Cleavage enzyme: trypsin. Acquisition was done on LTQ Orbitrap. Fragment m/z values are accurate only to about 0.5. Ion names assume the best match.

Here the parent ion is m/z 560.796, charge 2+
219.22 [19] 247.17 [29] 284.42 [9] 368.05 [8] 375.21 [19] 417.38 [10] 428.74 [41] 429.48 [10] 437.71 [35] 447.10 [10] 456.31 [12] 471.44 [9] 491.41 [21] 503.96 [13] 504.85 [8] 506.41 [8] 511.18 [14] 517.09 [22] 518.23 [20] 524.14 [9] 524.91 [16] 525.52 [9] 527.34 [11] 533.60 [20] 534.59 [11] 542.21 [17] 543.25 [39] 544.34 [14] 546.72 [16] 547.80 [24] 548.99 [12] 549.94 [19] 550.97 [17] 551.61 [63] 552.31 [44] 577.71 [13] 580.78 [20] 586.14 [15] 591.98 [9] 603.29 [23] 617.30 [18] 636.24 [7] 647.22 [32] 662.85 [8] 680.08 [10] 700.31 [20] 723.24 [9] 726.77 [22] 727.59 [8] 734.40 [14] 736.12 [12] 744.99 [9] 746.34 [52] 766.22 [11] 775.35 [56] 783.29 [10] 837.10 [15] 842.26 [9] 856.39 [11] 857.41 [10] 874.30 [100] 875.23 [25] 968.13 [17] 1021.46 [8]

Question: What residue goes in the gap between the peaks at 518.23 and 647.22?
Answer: Gap: 128.99 | Match: glutamate (E) | Residue mass: 129.04

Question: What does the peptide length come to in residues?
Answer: Length: 9 residues.

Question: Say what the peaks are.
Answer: 518.23 [y4]; 647.22 [y5 +E]; 746.34 [y6 +V]; 874.30 [y7 +Q]; 437.71 [y7(2+)]; 1021.46 [y8 +F]; 511.18 [y8(2+)]; 247.17 [b2 +VF]; 375.21 [b3 +Q]; 603.29 [b5 +VE]; 856.39 [y7-H2O]; 456.31 [b4-H2O]; 551.61 [precursor-H2O(2+)]; 875.23 [y7 13C]

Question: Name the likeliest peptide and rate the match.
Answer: VFQVEYAMK[Label:13C(6)] (high, 99%)

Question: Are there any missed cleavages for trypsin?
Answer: Missed cleavages: none.

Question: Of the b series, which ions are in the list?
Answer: b2, b3 and b5.

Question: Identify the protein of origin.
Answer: Proteasome subunit alpha type-3 (Psma3, O70435), residues 21 to 29.

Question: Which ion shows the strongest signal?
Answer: m/z 874.30 is due to y7, that is, the last 7 residues (QVEYAMK), charge 1+.